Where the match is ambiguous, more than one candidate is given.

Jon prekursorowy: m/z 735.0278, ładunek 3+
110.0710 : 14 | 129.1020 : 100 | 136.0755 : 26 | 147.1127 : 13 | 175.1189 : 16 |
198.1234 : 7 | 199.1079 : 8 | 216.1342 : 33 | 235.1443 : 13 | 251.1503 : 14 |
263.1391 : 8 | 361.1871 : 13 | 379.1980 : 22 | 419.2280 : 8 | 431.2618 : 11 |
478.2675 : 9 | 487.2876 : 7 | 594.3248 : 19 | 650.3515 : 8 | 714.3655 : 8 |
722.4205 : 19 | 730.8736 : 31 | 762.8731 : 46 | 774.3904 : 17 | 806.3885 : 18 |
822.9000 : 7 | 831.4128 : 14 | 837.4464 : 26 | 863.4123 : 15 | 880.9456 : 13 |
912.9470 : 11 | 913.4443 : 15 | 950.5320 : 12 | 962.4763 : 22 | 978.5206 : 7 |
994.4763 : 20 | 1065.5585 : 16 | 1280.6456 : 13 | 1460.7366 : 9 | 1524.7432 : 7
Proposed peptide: SKYVNSPM(ox)SQDIDKYIE(me)R, 0.80; alternatively SKYVNSP(ox)MSQDIDKYIE(me)R, 0.10
Neutral mass: 2202.062 Da
Fragment ions, taking the likeliest candidate: 136.0755 -> Y immonium; 175.1189 -> y1; 198.1234 -> b2-H2O; 199.1079 -> b2-NH3; 216.1342 -> b2; 235.1443 -> int(YV-CO); 263.1391 -> int(YV); 361.1871 -> b3-H2O; 379.1980 -> b3; 419.2280 -> y6++; 431.2618 -> y3; 478.2675 -> b4; 594.3248 -> y4; 722.4205 -> y5; 730.8736 -> y12-CH4SO++; 762.8731 -> y12++; 774.3904 -> y13-CH4SO++; 806.3885 -> y13++; 831.4128 -> y14-CH4SO++; 837.4464 -> y6; 863.4123 -> y14++; 880.9456 -> y15-CH4SO++; 912.9470 -> y15++; 913.4443 -> y15++ 13C; 950.5320 -> y7; 962.4763 -> y16-CH4SO++; 994.4763 -> y16++; 1065.5585 -> y8; 1280.6456 -> y10; 1460.7366 -> y12-CH4SO; 1524.7432 -> y12

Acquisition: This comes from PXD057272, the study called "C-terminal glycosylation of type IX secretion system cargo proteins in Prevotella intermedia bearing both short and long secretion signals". Sample from Prevotella intermedia ATCC 25611 = DSM 20706. Experimental condition: strain: ATCC 25611; medium: brain-heart infusion and tryptic soy broth with hemin, vitamin K and cysteine; time: 24 h growth. The proteins had been digested by trypsin. Analysis was carried out on Orbitrap Fusion Lumos.